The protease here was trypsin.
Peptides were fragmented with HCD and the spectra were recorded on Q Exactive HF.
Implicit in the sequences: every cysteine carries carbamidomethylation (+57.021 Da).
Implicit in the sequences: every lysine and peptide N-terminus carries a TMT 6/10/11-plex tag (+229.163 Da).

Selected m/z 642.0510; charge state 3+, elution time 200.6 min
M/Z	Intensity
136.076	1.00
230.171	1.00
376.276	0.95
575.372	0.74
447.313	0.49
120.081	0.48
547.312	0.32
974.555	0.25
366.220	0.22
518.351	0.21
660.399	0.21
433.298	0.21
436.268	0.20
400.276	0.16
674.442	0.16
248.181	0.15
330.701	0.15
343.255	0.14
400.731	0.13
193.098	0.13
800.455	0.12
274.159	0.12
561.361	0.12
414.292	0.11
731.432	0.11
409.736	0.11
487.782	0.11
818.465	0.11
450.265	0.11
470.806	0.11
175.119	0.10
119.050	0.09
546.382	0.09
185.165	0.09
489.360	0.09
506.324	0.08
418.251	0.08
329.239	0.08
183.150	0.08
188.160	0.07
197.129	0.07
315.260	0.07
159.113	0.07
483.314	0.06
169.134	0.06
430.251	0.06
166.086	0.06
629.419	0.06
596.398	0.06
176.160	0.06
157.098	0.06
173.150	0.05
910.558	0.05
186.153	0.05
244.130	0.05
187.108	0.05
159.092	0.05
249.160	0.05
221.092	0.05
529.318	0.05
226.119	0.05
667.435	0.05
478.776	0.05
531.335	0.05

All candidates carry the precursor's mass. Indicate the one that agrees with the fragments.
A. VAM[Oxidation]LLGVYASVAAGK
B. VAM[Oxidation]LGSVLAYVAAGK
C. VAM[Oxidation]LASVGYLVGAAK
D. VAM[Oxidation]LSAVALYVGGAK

C. The b and y ion matches total 8 for A, 8 for B, 12 for C and 8 for D.

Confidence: high, 99%
Assigned peaks: immonium Y at 136.076 | internal VG at 157.098 | internal SV-CO at 159.113 | internal SV at 187.108 | internal GY-CO at 193.098 | internal GY at 221.092 | internal SVG-H2O at 226.119 | tag ion at 230.171 | internal SVG at 244.130 | b(1) at 329.239 | y(1) at 376.276 | b(2) at 400.276 | y(2) at 447.313 | b(3)-CH4SO at 483.314 | y(3) at 518.351 | b(3) at 547.312 | y(4) at 575.372 | b(4)-CH4SO at 596.398 | b(4) at 660.399 | b(5)-CH4SO at 667.435 | y(5) at 674.442 | b(5) at 731.432 | b(6)-H2O at 800.455 | b(6) at 818.465 | b(8)-CH4SO at 910.558 | b(8) at 974.555